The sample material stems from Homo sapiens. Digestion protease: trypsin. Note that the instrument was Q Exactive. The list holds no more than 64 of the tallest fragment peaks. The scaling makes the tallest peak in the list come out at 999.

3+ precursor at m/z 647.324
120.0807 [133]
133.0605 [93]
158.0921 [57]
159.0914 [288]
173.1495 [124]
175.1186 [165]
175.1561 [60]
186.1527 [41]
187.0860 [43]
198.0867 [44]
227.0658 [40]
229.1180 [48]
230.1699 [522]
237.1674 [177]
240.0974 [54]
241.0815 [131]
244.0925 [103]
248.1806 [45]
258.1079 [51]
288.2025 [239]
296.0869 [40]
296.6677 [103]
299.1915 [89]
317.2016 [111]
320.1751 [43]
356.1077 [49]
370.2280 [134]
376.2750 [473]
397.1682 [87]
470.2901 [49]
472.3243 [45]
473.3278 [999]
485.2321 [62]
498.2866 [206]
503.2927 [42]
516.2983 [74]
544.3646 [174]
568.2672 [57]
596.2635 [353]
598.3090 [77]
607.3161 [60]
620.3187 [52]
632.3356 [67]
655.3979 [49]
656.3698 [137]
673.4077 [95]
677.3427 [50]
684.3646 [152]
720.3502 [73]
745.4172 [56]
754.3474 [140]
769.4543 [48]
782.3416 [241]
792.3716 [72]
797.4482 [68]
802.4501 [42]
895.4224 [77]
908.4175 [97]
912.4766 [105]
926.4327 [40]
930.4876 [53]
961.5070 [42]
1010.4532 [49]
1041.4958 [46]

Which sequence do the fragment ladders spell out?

The precursor at m/z 647.324, charge 3+, has a neutral mass of 1938.950 Da.

The y series is read from the C-terminus and starts from water plus a proton (19.018):
y1 376.2750: +357.2572 = K(+229.16)
y2 473.3278: +97.0528 = P
y3 544.3646: +71.0368 = A
y4 673.4077: +129.0431 = E
y5 802.4501: +129.0424 = E
Subtract the last y ion from the whole peptide (MH+): 1137.51 = a stretch that the mass alone does not identify

b-ion series, N-terminus onward, starting at 1.007 (a proton):
b1 397.1682: +396.1609 = S(+79.97) with the terminal +229.16
b3 596.2635: +199.0953 = perhaps A + Q (order unknown)
b4 782.3416: +186.0781 = W
b5 895.4224: +113.0808 = L/I
b6 1010.4532: +115.0308 = D

Between the cleavages of b 1010.4532 and y 802.4501, by the precursor mass: 128.06 = Q

So far the sequence reads (tmt)-S(ph)[gap 199.0953]WLDQEEAPK(tmt), with masses in place of the unread parts. I and L are not distinguished.

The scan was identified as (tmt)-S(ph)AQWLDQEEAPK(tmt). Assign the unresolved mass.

The gap of 199.0953 is AQ, calculated 199.096.
Whole peptide: calculated 1938.949 Da, measured 1938.950.

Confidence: 99%
Peak labels:
Imm-W 159.0914
internal LD 229.1180
intact tag 230.1699
y2++ 237.1674
internal QE-H2O 240.0974
internal DQ 244.0925
internal QE 258.1079
b2-H3PO4 370.2280
y1 376.2750
b1 397.1682
y2 473.3278
b3-H3PO4 498.2866
y3 544.3646
a3 568.2672
b3 596.2635
y4-H2O 655.3979
y4 673.4077
b4-H3PO4 684.3646
a4 754.3474
b4 782.3416
b5-H3PO4 797.4482
y5 802.4501
b5 895.4224
b6-H3PO4 912.4766
b6 1010.4532